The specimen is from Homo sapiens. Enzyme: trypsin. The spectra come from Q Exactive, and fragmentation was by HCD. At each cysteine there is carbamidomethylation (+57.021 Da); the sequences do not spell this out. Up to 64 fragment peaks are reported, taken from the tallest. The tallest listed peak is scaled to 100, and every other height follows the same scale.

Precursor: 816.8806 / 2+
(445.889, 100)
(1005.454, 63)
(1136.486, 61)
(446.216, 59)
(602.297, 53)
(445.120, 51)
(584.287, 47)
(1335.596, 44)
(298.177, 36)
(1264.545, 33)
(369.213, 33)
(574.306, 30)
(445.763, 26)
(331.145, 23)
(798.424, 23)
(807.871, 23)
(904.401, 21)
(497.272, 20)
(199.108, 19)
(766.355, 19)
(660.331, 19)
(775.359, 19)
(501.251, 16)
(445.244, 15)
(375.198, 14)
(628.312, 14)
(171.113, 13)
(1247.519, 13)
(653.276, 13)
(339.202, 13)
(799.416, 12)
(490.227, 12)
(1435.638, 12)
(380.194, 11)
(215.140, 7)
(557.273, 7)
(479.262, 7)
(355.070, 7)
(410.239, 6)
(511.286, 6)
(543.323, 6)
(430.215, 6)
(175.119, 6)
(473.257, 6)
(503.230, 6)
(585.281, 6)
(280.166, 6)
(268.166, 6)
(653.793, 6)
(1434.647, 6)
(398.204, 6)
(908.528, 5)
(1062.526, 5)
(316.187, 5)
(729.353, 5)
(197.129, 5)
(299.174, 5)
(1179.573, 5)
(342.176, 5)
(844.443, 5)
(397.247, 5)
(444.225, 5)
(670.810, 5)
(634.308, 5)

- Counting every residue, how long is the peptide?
  15 residues.

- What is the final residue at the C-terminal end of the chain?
  Arginine, symbol R.

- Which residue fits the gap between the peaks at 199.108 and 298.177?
  A residue mass of 99.068, that of valine (V), matches the observed gap of 99.069.

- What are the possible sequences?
  TPVAQMTEDAVDAER
Confidence in the match: 99%

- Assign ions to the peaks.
  1005.454 [y9], 1136.486 [y10], 1335.596 [y12], 298.177 [b3], 1264.545 [y11], 369.213 [b4], 331.145 [int(AQM)], 807.871 [precursor-H2O^2+], 904.401 [y8], 497.272 [b5], 199.108 [b2], 766.355 [y14^2+], 660.331 [y6], 775.359 [y7], 375.198 [y3], 628.312 [b6], 171.113 [a2], 1247.519 [y11-NH3], 490.227 [y4], 479.262 [b5-H2O], 430.215 [int(VAQM)], 175.119 [y1], 503.230 [y9^2+], 280.166 [b3-H2O], 268.166 [int(PVA)], 1434.647 [y13], 729.353 [b7], 197.129 [int(PV)], 299.174 [int(VAQ)]

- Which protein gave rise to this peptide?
  Complement C3 (C3, P01024), residues 985 to 999.

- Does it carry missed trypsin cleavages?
  Zero missed sites.